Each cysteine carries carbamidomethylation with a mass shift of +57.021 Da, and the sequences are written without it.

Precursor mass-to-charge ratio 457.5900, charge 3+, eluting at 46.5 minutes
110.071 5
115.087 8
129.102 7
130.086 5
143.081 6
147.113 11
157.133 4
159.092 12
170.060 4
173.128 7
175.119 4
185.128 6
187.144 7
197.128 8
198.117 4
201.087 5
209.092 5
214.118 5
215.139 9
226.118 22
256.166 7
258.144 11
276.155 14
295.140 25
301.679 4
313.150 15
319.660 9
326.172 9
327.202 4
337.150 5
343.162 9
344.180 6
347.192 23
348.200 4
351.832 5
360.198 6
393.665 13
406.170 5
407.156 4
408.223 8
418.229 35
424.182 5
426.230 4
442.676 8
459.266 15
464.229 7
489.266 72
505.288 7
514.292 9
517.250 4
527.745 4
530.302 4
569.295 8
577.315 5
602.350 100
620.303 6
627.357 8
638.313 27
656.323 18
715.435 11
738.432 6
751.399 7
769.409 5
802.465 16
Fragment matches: 147.113 -> y1 +K; 276.155 -> y2 +E; 347.192 -> y3 +A; 418.229 -> y4 +A; 489.266 -> y5 +A; 602.350 -> y6 +L; 301.679 -> y6^2; 715.435 -> y7 +I; 802.465 -> y8 +S; 514.292 -> y10^2 +PQ; 215.139 -> b2 +IT; 344.180 -> b3 +E; 569.295 -> b5 +PQ; 656.323 -> b6 +S; 769.409 -> b7 +I; 129.102 -> y1-18; 130.086 -> y1-17; 258.144 -> y2-18; 505.288 -> y10-18^2; 197.128 -> b2-18; 326.172 -> b3-18; 638.313 -> b6-18; 751.399 -> b7-18; 187.144 -> a2; 115.087 -> int(AA-28); 143.081 -> int(AA); 157.133 -> int(LA-28); 185.128 -> int(LA); 201.087 -> int(AE); 214.118 -> int(AAA); 226.118 -> int(PQ); 256.166 -> int(LAA); 295.140 -> int(PQS-18); 313.150 -> int(PQS); 327.202 -> int(LAAA); 343.162 -> int(AAAE)
What it could be:
* ITEPQSILAAAEK (very high, 99%)
Theoretical neutral mass: 1369.7453 Da | Mass error: +2.1 ppm | Matched intensity: 75% | Protein's organism: Homo sapiens | Observed mass: 1369.748 Da

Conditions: Organism of origin: Homo sapiens. Fragmentation technique: HCD.